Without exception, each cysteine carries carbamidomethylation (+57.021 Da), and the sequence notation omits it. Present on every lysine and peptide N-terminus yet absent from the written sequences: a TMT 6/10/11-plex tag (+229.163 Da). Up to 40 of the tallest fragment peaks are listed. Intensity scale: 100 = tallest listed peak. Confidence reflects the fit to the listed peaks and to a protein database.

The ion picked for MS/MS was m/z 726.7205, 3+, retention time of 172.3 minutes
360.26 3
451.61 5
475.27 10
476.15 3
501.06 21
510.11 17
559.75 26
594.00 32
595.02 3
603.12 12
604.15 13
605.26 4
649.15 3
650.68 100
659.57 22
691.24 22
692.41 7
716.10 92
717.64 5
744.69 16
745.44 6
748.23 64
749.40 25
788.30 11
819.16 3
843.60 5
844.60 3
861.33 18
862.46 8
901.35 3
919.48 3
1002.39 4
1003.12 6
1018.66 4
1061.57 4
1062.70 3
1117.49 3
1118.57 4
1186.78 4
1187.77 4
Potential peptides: {"MLSWATVVSLLGSEDNAR": "firm, 99%"}
Modified residues: only the fixed ones; Calculated mass: 2177.1353 Da; Precursor error: +2.0 ppm; Intensity explained: 80%; Backbone bonds with an ion: 10 of 17; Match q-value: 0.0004; From protein: Membrane bound O-acyl transferase family protein (PAPYR_6822, A0ABQ8ULN4); Location: 1-18; Species: Paratrimastix pyriformis; Neutral mass: 2177.140 Da
Matched peaks: 360.26: y3, 475.27: y4, 476.15: y4 13C, 594.00: b9-H2O++, 603.12: b9++, 604.15: y5, 605.26: y5 13C, 650.68: b10-H2O++, 659.57: b10++, 691.24: y6, 692.41: y6 13C, 716.10: b11++, 744.69: b12++, 748.23: y7, 749.40: y7 13C, 788.30: b13++, 843.60: b14-H2O++, 861.33: y8, 862.46: y8 13C, 919.48: b6, 1002.39: b17++, 1061.57: y10, 1062.70: y10 13C, 1117.49: b8

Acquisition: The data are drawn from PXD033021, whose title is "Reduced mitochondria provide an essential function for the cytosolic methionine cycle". In terms of species, the sample is from Paratrimastix pyriformis. Recorded for this sample: material: cells; tmt channels: differential centrifugation subcellular fractions (LOPIT). Enzyme: trypsin. Fragment spectra were generated by CID and measured on Orbitrap Fusion. MS2 resolution: low (0.5 m/z tolerance).